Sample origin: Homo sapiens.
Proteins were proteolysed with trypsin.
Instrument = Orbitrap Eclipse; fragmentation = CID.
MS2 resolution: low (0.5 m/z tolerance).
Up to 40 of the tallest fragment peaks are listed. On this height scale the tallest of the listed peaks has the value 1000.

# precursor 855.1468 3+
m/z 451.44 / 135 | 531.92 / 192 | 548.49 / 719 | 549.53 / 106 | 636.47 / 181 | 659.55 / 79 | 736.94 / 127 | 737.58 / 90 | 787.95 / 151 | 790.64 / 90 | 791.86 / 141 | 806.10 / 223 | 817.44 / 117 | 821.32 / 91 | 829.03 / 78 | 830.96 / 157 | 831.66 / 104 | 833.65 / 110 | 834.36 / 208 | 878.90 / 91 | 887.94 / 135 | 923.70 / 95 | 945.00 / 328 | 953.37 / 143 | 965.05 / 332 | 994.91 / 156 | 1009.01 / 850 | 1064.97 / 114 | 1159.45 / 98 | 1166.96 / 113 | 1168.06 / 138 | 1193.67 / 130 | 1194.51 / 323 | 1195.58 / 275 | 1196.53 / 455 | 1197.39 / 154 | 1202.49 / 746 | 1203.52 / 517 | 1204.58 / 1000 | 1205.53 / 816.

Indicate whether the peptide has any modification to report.
The answer is yes: a TMTpro tag on the N-terminus and a TMTpro tag on K17.

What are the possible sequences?
(tmtpro)-MAEMRPPLIETSINQPK(tmtpro)
Estimated probability: 0.99

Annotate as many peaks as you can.
1009.01 [b(15) 2+]; 548.49 [y(2)]; 965.05 [y(14) 2+]; 945.00 [b(14) 2+]; 636.47 [b(3)]; 830.96 [b(12) 2+]; 451.44 [y(1)]; 887.94 [b(13) 2+]; 736.94 [b(10) 2+]; 1064.97 [y(16) 2+]; 549.53 [y(2) isotope]; 923.70 [b(5)]; 821.32 [y(12) 2+]; 790.64 [y(4)]; 659.55 [y(3)-NH3]